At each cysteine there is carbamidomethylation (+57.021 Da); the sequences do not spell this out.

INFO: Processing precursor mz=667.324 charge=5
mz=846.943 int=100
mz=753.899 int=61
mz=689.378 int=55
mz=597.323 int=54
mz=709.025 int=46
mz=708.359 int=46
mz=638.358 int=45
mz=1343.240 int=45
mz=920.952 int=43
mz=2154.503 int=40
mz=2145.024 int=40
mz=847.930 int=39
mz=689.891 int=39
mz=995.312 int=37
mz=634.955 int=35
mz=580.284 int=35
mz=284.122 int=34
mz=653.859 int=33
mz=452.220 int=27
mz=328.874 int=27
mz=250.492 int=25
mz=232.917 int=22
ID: SQHVQVEEGSEPDAFWEALGGKTAYRTSPR
Assignment confidence: very likely
PTMs: none; Molecular formula: C145H218N42O49; Matched intensity: 48%; Backbone bonds with an ion: 8 of 29; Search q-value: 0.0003; Protein match: Gelsolin (Gsn, P13020); Residues: 625-654; Species: Mus musculus; Stretches of unproven order: S1-V4, V6-E11, P12-F15, G20-R30
Fragment assignments:
284.12,int PDA
452.22,b4
580.28,b5
597.32,y11++
653.86,y12++
689.38,y13++
708.36,y19+++
753.90,y14++
846.94,y15++

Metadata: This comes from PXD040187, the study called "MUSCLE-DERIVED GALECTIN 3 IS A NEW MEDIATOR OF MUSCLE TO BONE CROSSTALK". Source organism: Mus musculus. Cell proteins acetone-precipitated, dissolved in urea, trypsin-digested, reduced with DTT, alkylated with IAA, C18 cleanup; C18 Hypersil Gold 90 min gradient; Q Exactive DDA top7, CID with ion-trap fragment spectra; spectral counting. Protease for the digest: trypsin. Instrument of acquisition: Q Exactive.